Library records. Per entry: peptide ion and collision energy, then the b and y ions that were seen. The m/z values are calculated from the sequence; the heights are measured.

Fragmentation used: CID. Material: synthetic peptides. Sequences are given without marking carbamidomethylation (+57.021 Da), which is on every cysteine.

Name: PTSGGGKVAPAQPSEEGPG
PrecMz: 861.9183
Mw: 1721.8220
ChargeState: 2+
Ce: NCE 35
x: [359.1561,575.2308,585.2991,672.2835,682.8439,684.3675,719.3521,747.3652,755.4046,762.8681,775.8759,800.3421,824.4023,852.4574,923.4945,968.4319,1039.4691,1051.5531,1138.5375,1148.6058,1235.6378,1323.6539,1364.6804,1380.6754,1437.6969,1493.7230,1524.7289,1550.7445]
h: [1.0,1.0,7.0,79.0,2.0,12.0,2.0,22.0,79.0,3.0,21.0,7.0,2.0,3.0,13.0,73.0,19.0,100.0,3.0,2.0,4.0,1.0,7.0,1.0,1.0,4.0,1.0,4.0]
ann: ["y4+","y6+","b7+","y7+","b15++","b8+","y16++","b16++","b9+","y17++","b17++","y8+","b18++","b10+","b11+","y10+","y11+","b12+","y12+","b13+","b14+","y14+","b15+","y15+","y16+","b16+","y17+","b17+"]

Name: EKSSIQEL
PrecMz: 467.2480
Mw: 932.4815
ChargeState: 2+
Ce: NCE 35
x: [216.6081,258.1448,261.1445,345.1768,389.2031,401.7007,402.7267,432.2089,502.2871,545.2930,673.3515,676.3512,802.3941,804.4462]
h: [4.5,4.5,36.4,9.1,45.5,50.0,100.0,4.5,9.1,9.1,18.2,40.9,27.3,18.2]
ann: ["b4++","b2+","y2+","b3+","y3+","b7++","y7++","b4+","y4+","b5+","b6+","y6+","b7+","y7+"]

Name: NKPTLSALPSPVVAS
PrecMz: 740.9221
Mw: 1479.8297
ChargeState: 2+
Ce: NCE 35
x: [243.1452,276.1554,441.2456,472.2766,554.3297,559.3086,603.3481,641.3617,652.8823,656.3614,683.9006,688.4008,712.3988,769.4454,825.4828,840.4825,922.5356,927.5146,1009.5677,1040.5986,1205.6888,1238.6991,1304.7573]
h: [2.0,2.0,1.0,11.0,11.0,3.0,6.0,4.0,37.0,74.0,1.0,53.0,22.0,17.0,100.0,4.0,4.0,10.0,16.0,1.0,18.0,20.0,4.0]
ann: ["b2+","y3+","b4+","y5+","b5+","y6+","b12++","b6+","b13++","y7+","y14++","b14++","b7+","y8+","b8+","y9+","b9+","y10+","b10+","y11+","b12+","y13+","b13+"]

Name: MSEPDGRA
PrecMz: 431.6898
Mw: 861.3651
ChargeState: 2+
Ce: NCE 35
x: [219.0798,258.1323,303.1775,322.6536,348.1224,366.1696,387.1660,418.2045,515.2573,560.2021,644.2998,731.3318]
h: [15.0,2.0,10.0,4.0,29.0,2.0,7.0,4.0,100.0,8.0,30.0,24.0]
ann: ["b2+","y5++","y3+","y6++","b3+","y7++","b7++","y4+","y5+","b5+","y6+","y7+"]

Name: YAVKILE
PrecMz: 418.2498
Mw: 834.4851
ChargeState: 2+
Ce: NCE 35
x: [148.0604,235.1077,261.1445,334.1761,344.7232,374.2286,462.2711,502.3235,575.3552,601.3920,672.4291,688.4392]
h: [13.0,48.0,6.0,7.0,6.0,3.0,2.0,18.0,7.0,100.0,13.0,34.0]
ann: ["y1+","b2+","y2+","b3+","b6++","y3+","b4+","y4+","b5+","y5+","y6+","b6+"]

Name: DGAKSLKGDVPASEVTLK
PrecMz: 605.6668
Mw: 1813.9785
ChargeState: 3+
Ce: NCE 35
x: [244.0928,260.1969,350.7030,361.2445,372.1878,379.2138,422.7424,436.7273,459.2198,460.3130,472.2766,486.2614,529.7900,534.7878,558.3008,570.3064,572.3038,589.3555,622.3483,676.3876,678.3437,700.3988,722.4063,727.8779,747.4247,757.4203,778.4017,786.4538,821.9724,834.9438,844.4775,850.4831,872.4472,943.5459,971.5156,1115.5942]
h: [2.0,2.0,2.0,3.0,3.0,4.0,41.0,16.0,3.0,6.0,22.0,22.0,3.0,4.0,4.0,8.0,16.0,11.0,3.0,17.0,9.0,9.0,12.0,5.0,16.0,4.0,7.0,8.0,2.0,6.0,100.0,1.0,4.0,7.0,21.0,3.0]
ann: ["b3+","y2+","b7++","y3+","b4+","b8++","y8++","b9++","b5+","y4+","y9++","b10++","y10++","b11++","y11++","b12++","b6+","y5+","y12++","y6+","b14++","b7+","y14++","b15++","y7+","b8+","b16++","y15++","y16++","b17++","y8+","y17++","b9+","y9+","b10+","y11+"]

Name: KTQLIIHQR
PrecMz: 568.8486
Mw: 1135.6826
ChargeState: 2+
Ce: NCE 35
x: [175.1190,230.1499,277.1639,292.6920,303.1775,358.2085,390.2480,417.7634,440.2365,454.2773,471.2926,481.7927,504.8011,553.3205,584.3766,666.4045,697.4607,779.4886,834.5196,907.5472,962.5782,1008.5949]
h: [11.1,8.3,8.3,8.3,13.9,5.6,8.3,5.6,50.0,33.3,11.1,13.9,100.0,94.4,13.9,41.7,13.9,36.1,16.7,27.8,11.1,38.9]
ann: ["y1+","b2+","y4++","b5++","y2+","b3+","y6++","b7++","y3+","y7++","b4+","b8++","y8++","y4+","b5+","y5+","b6+","y6+","b7+","y7+","b8+","y8+"]

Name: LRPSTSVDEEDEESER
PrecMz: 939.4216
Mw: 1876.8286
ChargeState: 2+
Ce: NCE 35
x: [270.1924,391.1936,454.2773,520.2361,569.2125,642.3569,649.2787,679.8071,741.4254,764.3057,804.8290,856.4523,882.8796,893.3483,985.4949,1022.3909,1114.5375,1137.4178,1229.5645,1236.4862,1323.5183,1358.6071,1424.5659,1487.6497,1511.5980,1574.6816,1608.6508,1703.7242]
h: [3.0,11.0,1.0,15.0,1.0,2.0,72.0,1.0,6.0,20.0,7.0,100.0,1.0,16.0,15.0,84.0,15.0,16.0,90.0,6.0,8.0,17.0,6.0,19.0,3.0,2.0,48.0,15.0]
ann: ["b2+","y3+","b4+","y4+","y9++","b6+","y5+","b12++","b7+","y6+","y14++","b8+","y15++","y7+","b9+","y8+","b10+","y9+","b11+","y10+","y11+","b12+","y12+","b13+","y13+","b14+","y14+","b15+"]

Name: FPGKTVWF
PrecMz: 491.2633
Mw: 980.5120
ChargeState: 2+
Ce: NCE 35
x: [166.0863,245.1284,302.1499,340.6920,352.1656,369.2027,408.7238,417.7291,430.2449,552.2817,630.3610,680.3766,737.3981,816.4403,834.4509]
h: [23.1,24.4,5.1,9.0,16.7,15.4,16.7,100.0,1.3,2.6,21.8,1.3,32.1,23.1,21.8]
ann: ["y1+","b2+","b3+","y5++","y2+","y6++","b7++","y7++","b4+","y4+","b6+","y5+","y6+","b7+","y7+"]

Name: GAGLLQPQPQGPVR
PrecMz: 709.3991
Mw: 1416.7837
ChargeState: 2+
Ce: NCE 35
x: [299.1714,412.2554,428.2616,439.7458,503.7751,540.3140,560.3171,645.3699,653.3729,765.4254,781.4315,878.4843,990.5367,1006.5428,1047.5582,1119.6270,1243.6793]
h: [3.0,10.0,4.0,1.0,2.0,20.0,2.0,3.0,23.0,11.0,1.0,100.0,5.0,22.0,1.0,6.0,3.0]
ann: ["b4+","b5+","y4+","y8++","y9++","b6+","y10++","y12++","y6+","b8+","y7+","y8+","b10+","y9+","b11+","y10+","b13+"]

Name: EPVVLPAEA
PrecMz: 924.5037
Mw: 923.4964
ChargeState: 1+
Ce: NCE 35
x: [290.1347,387.1874,425.2395,500.2715,538.3235,599.3399,635.3763,698.4083,706.4134,795.4611,835.4560]
h: [1.0,80.0,7.0,31.0,100.0,12.0,4.0,3.0,13.0,1.0,65.0]
ann: ["y3+","y4+","b4+","y5+","b5+","y6+","b6+","y7+","b7+","y8+","b8+"]

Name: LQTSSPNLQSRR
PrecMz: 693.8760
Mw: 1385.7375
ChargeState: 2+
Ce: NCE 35
x: [242.1499,343.1976,387.2225,418.2521,430.2296,435.7488,479.2649,517.2617,522.7809,546.3107,573.3047,606.8202,637.3340,659.3947,773.4377,841.4414,870.4904,957.5225,1044.5544,1145.6022,1212.6332]
h: [65.2,30.4,13.0,17.4,8.7,69.6,60.9,13.0,52.2,21.7,100.0,13.0,52.2,39.1,8.7,8.7,39.1,21.7,17.4,26.1,87.0]
ann: ["b2+","b3+","y6++","y3+","b4+","y7++","y8++","b5+","y9++","y4+","y10++","b11++","y11++","y5+","y6+","b8+","y7+","y8+","y9+","y10+","b11+"]

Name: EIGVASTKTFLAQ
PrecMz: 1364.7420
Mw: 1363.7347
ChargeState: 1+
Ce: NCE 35
x: [470.2609,478.2660,658.3406,707.4086,786.4356,808.4564,887.4833,895.4883,966.5255,1034.5516,1065.5939,1122.6154,1147.6357,1218.6729,1235.6995]
h: [2.0,1.0,6.0,10.0,10.0,7.0,21.0,14.0,14.0,42.0,3.0,16.0,74.0,100.0,10.0]
ann: ["b5+","y4+","b7+","y6+","b8+","y7+","b9+","y8+","y9+","b10+","y10+","y11+","b11+","b12+","y12+"]